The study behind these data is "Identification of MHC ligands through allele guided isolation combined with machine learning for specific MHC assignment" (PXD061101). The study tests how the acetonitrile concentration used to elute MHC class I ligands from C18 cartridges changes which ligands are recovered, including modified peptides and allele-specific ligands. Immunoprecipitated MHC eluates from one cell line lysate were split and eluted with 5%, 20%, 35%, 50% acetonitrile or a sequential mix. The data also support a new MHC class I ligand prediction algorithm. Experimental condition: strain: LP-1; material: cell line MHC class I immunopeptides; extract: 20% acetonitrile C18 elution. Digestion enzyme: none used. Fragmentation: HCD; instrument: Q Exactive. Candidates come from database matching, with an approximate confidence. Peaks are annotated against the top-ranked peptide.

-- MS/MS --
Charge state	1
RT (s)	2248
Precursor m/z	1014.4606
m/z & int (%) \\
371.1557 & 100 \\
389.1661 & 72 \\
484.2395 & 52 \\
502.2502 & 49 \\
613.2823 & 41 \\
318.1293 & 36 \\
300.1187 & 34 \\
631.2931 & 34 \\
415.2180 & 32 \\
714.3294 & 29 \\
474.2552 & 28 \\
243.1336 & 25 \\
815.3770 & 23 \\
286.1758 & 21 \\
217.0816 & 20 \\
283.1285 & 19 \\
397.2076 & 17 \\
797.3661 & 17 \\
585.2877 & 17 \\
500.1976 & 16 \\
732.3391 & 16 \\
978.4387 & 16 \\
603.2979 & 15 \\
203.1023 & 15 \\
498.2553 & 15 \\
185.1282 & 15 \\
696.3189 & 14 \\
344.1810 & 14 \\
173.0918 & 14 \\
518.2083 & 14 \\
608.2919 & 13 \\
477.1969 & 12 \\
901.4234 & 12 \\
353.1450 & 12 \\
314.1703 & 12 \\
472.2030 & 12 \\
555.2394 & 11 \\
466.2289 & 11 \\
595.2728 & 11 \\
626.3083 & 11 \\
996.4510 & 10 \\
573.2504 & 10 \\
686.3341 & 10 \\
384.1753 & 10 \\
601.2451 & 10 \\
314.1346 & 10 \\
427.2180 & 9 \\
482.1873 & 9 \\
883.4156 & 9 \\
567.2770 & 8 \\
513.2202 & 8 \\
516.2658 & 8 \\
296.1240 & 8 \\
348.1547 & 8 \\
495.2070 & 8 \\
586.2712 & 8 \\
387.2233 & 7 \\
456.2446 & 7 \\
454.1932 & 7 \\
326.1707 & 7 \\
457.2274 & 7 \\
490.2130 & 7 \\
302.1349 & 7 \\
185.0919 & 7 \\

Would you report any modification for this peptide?
The answer is no.

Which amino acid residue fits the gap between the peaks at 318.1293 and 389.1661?
It works out to 71.0368, which fits alanine (A) (residue mass 71.0371).

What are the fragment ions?
* 283.1285 = y2 +TY
* 384.1753 = y3 +T
* 513.2202 = y4 +E
* 626.3083 = y5 +L
* 217.0816 = b2 +SE
* 318.1293 = b3 +T
* 389.1661 = b4 +A
* 502.2502 = b5 +L
* 631.2931 = b6 +E
* 732.3391 = b7 +T
* 495.2070 = y4-H2O
* 608.2919 = y5-H2O
* 371.1557 = b4-H2O
* 484.2395 = b5-H2O
* 613.2823 = b6-H2O
* 714.3294 = b7-H2O
* 815.3770 = b8-H2O
* 474.2552 = a5
* 603.2979 = a6
* 996.4510 = prec-H2O
* 173.0918 = TA internal
* 185.0919 = TT-H2O internal
* 185.1282 = AL internal
* 203.1023 = TT internal
* 243.1336 = LE internal
* 286.1758 = TAL internal
* 302.1349 = ETA internal
* 314.1703 = ALE internal
* 326.1707 = LET-H2O internal
* 344.1810 = LET internal
* 415.2180 = ETAL internal

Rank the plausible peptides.
- SETALETTY 99%

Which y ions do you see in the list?
y2, y3, y4 and y5.

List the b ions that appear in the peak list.
b2, b3, b4, b5, b6 and b7.